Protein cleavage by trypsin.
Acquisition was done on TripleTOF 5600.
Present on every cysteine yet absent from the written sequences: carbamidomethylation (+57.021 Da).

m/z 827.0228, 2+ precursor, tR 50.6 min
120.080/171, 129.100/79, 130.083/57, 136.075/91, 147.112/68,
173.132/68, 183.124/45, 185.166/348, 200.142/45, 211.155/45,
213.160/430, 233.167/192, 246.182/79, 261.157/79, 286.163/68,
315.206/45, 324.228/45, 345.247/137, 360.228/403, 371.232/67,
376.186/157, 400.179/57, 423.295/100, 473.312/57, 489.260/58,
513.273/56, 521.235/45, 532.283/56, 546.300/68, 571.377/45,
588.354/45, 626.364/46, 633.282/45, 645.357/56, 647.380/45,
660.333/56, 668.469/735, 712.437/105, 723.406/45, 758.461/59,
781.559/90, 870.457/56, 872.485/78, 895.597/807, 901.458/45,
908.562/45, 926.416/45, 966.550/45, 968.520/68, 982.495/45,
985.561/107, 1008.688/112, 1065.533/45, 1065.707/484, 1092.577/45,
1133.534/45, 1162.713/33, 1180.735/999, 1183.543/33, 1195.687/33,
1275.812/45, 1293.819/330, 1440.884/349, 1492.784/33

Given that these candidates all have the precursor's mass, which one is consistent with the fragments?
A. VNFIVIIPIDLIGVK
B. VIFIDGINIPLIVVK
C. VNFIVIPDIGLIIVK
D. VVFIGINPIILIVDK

Selected: B, VIFIDGINIPLIVVK.

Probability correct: 99%
Annotated peaks:
ion	m/z
y(1)	147.112
y(2)	246.182
y(3)	345.247
y(6)	668.469
y(7)	781.559
y(8)	895.597
y(9)	1008.688
y(10)	1065.707
y(11)	1180.735
y(12)	1293.819
y(13)	1440.884
b(2)	213.160
b(3)	360.228
b(4)	473.312
b(6)	645.357
b(8)	872.485
b(9)	985.561
b(11)	1195.687
y(11)-H2O	1162.713
y(12)-H2O	1275.812
y(13)-NH3 2+	712.437
a(2)	185.166
internal IPL	324.228
internal FID	376.186
internal DGIN	400.179
internal PLIV	423.295
imm(F)	120.080